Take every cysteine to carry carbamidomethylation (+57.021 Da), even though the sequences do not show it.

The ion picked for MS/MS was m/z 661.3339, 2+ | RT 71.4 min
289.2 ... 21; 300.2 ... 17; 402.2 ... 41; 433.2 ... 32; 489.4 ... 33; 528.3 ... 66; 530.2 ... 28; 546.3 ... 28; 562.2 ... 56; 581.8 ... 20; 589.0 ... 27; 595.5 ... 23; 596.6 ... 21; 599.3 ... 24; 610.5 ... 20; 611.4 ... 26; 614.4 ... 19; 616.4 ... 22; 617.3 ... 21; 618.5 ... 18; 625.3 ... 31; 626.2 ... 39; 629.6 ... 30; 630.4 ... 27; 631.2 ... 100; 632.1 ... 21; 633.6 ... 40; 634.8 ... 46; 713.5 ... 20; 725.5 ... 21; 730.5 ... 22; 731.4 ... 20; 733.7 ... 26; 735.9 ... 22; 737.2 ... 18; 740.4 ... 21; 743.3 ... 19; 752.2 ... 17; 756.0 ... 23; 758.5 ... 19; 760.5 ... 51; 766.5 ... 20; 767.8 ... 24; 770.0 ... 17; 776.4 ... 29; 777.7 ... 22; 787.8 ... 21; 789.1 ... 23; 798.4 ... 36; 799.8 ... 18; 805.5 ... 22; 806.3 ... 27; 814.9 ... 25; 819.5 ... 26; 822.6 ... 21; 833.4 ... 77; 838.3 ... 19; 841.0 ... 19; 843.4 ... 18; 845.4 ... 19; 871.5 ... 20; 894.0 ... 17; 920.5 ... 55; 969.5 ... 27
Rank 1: [+27.9949]-IFLSGITEEER, probability 0.90
PTMs: formylation on the N-terminus | Formula: C58H92N14O21 | Theoretical neutral mass: 1320.6561 Da | Mass error: -2.2 ppm | Explained intensity: 28% | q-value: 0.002 | Neutral mass: 1320.653 Da | Residues the ladder does not order: I1-F2, I6-T7, E9-R11
Peak annotations: 433.2 (y3), 562.2 (y4), 776.4 (y6), 833.4 (y7), 920.5 (y8), 289.2 (b2), 402.2 (b3), 489.4 (b4), 546.3 (b5), 760.5 (b7), 528.3 (b5-H2O), 871.5 (b8-H2O)

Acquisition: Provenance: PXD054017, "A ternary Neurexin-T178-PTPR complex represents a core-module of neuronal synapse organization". The study's record names Mus musculus and Rattus norvegicus. Sample details: material: brain membrane fraction; genotype: NRX3 knockout; treatment: affinity purification with anti-NRX3; method: Orbitrap Elite, CID top10. The digest was prepared with trypsin. Fragmentation type: CID. Low-resolution MS/MS; allow 0.5 m/z on fragment masses.